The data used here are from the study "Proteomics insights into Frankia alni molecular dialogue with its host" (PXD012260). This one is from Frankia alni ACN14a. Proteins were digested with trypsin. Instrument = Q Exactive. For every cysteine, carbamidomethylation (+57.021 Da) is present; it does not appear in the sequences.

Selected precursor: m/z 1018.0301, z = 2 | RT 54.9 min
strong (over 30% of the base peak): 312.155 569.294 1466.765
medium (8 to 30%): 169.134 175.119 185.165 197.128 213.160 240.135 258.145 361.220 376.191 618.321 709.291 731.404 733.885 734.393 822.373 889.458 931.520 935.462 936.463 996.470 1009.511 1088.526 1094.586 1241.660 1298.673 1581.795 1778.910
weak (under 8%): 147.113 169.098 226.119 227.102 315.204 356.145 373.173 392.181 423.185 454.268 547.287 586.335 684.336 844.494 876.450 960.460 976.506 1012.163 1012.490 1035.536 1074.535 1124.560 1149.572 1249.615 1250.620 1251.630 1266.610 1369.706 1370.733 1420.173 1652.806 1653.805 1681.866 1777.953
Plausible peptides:
1) KEPVDPAGFYSLIAADSVR: confident, 99%
Mods: none; Monoisotopic mass: 2034.0422 Da; Error: +1.7 ppm; Intensity explained: 62%; Bond coverage: 14 of 18; From protein: Methyltransferase (Methylase) putative signal peptide (FRAAL5975, Q0RD73); Neutral mass: 2034.046 Da; Stretches of unproven order: K1-E2, P3-V4, A15-D16, S17-V18
Annotated peaks: internal PA (169.098), internal PV-CO (169.134), y1+ (175.119), internal PV (197.128), internal PAG (226.119), internal EP (227.102), b2-H2O+ (240.135), b2+ (258.145), internal PVD (312.155), y3+ (361.220), internal ADSV (373.173), b4+ (454.268), y5+ (547.287), b5+ (569.294), y6+ (618.321), y7+ (731.404), y14++ (733.885), y14++ isotope (734.393), y8+ (844.494), y17++ (889.458), y9+ (931.520), p-NH3++ (1009.511), y10+ (1094.586), y11+ (1241.660), y12+ (1298.673), y13+ (1369.706), y14+ (1466.765), y15+ (1581.795)
Probably mixed in: VLYDAEISQIHQSVTDTNVILSMDNSR [z=3] - b2+ (213.160), y3+ (376.191), y6+ (709.291), y7+ (822.373), y8+ (935.462), y11+ (1249.615)